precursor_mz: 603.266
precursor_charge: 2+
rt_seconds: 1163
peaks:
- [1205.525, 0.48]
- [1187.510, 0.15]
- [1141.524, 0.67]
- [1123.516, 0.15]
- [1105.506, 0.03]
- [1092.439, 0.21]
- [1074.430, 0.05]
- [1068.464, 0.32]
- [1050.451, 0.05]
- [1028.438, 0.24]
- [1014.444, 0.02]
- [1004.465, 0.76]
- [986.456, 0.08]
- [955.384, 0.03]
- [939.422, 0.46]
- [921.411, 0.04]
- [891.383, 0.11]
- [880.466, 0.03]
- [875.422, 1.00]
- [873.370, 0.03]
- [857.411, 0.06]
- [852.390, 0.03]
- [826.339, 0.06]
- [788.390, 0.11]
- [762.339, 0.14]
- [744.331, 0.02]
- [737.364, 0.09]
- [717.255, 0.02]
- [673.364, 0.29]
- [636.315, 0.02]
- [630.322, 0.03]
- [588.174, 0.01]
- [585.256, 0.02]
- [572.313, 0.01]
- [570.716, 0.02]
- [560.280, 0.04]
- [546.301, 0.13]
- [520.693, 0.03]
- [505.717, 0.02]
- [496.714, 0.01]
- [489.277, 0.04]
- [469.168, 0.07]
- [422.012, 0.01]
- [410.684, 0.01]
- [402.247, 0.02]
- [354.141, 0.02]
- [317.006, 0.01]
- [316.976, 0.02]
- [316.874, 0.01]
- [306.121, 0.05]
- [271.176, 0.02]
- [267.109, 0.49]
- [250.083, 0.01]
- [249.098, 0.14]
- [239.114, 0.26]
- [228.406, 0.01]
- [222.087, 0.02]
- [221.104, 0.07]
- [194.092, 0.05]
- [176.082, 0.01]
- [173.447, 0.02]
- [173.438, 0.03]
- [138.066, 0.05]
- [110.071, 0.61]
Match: HESDTM(+15.99)SNRI 99%
Molecular formula: C46H76N16O20S; Calculated monoisotopic mass: 1204.5143 Da; Share of listed intensity explained: 67%; Backbone bonds with an ion: 8 of 9; Species: Homo sapiens; Order not shown by the fragments: N8-R9
Ions assigned:
| m/z | ion |
|---|---|
| 110.07 | immonium H |
| 239.11 | a2 |
| 249.10 | b2-H2O |
| 267.11 | b2 |
| 271.18 | y2-NH3 |
| 354.14 | b3 |
| 402.25 | y3 |
| 469.17 | b4 |
| 489.28 | y4 |
| 572.31 | y5-CH4SO |
| 636.32 | y5 |
| 673.36 | y6-CH4SO |
| 717.26 | b6 |
| 737.36 | y6 |
| 788.39 | y7-CH4SO |
| 852.39 | y7 |
| 875.42 | y8-CH4SO |
| 921.41 | y8-H2O |
| 939.42 | y8 |
| 1004.47 | y9-CH4SO |
| 1050.45 | y9-H2O |
| 1068.46 | y9 |
| 1074.43 | b9 |
| 1205.53 | precursor |

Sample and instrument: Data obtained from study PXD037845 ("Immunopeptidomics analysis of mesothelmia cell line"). The sample was obtained from Homo sapiens. These are peptides measured without any protease digest. Measured on Orbitrap Fusion.